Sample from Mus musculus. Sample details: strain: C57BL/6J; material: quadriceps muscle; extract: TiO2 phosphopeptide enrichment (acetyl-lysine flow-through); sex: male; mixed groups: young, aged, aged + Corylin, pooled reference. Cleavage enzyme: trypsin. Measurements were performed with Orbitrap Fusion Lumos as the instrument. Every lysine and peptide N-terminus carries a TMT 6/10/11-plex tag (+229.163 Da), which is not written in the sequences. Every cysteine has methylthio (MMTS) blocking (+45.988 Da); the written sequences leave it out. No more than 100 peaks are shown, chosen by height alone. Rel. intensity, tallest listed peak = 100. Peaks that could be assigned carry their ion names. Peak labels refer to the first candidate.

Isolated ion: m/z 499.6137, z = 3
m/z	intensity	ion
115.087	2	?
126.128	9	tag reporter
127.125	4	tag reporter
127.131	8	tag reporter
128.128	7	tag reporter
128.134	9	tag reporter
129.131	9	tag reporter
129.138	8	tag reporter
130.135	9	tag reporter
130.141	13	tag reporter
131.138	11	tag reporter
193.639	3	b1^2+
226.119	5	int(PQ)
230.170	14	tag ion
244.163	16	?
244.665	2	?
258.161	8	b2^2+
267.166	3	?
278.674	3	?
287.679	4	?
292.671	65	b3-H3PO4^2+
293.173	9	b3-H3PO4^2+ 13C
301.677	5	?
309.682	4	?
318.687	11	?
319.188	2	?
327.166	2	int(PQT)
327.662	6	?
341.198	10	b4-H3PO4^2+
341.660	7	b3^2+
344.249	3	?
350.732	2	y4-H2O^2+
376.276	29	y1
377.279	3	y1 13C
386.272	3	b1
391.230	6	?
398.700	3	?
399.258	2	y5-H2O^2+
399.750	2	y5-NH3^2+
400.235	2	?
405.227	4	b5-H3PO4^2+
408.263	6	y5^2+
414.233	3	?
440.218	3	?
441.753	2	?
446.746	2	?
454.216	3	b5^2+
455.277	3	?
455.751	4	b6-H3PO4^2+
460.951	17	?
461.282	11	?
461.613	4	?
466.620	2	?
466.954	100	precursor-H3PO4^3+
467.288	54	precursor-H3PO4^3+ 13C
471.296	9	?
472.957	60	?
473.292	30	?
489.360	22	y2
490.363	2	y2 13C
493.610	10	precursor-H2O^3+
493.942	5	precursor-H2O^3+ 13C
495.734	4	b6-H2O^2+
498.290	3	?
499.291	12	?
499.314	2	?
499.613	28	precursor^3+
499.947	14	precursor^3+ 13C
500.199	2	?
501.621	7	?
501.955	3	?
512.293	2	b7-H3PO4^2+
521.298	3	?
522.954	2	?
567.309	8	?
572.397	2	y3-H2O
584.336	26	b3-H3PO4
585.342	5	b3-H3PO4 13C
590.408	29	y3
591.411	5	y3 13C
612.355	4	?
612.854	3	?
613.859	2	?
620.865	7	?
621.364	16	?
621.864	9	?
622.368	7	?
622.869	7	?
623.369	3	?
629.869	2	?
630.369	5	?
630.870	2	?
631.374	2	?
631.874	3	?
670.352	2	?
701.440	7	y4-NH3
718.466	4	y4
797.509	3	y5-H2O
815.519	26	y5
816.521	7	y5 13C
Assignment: RES[Phospho]PQTLK
Confidence: near certain
Molecular formula: C56[13C]8H112N15[15N]2O21P; Theoretical neutral mass: 1495.8165 Da; Error: +1.8 ppm; Backbone bonds with an ion: 7 of 7; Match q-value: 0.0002; Species: Mus musculus